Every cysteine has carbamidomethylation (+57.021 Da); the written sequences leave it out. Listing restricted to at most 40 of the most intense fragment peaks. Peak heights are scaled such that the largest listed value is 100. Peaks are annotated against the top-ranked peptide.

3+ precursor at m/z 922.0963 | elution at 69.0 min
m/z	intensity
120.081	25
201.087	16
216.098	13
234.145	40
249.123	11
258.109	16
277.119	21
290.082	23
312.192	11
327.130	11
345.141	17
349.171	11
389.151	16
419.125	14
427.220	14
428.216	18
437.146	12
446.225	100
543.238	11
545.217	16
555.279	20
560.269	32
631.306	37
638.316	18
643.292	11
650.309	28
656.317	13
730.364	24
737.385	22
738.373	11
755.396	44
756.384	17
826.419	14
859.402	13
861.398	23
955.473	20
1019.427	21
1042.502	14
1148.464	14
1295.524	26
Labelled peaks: 234.145 y2 +SK, 349.171 y3 +D, 446.225 y4 +P, 560.269 y5 +N, 631.306 y6 +A, 730.364 y7 +V, 859.402 y8 +E, 1019.427 y9 +C, 312.192 b3 +PLT, 427.220 b4 +D, 555.279 b5 +Q, 656.317 b6 +T, 755.396 b7 +V, 826.419 b8 +A, 955.473 b9 +E, 1042.502 b10 +S, 428.216 y4-18, 543.238 y5-17, 638.316 b6-18, 737.385 b7-18, 738.373 b7-17, 201.087 int(AE), 216.098 int(SQ), 249.123 int(FE-28), 258.109 int(QE), 277.119 int(FE), 290.082 int(EC), 327.130 int(NPD), 345.141 int(TDQ), 389.151 int(CEV), 419.125 int(ECE), 437.146 int(FEC), 120.081 immonium F
First choice: PLTDQTVAESQEAVFECEVANPDSK (prob. 99%)
Elemental formula: C116H182N30O46S
Monoisotopic mass: 2763.2545 Da
Precursor error: +4.5 ppm
Backbone bonds with an ion: 16 of 24
Protein: Titin (TTN, Q8WZ42)
Organism: Homo sapiens
Precursor neutral mass: 2763.267 Da

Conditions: Sample: Homo sapiens. Conditions of this sample: clinical group: histologically normal; time: adult; material: heart; extract: SDS-PAGE gel protein fractionation; method: gel fractionation, LTQ Orbitrap Elite; fraction: 01. Proteolysis was carried out with trypsin. Fragmented using HCD.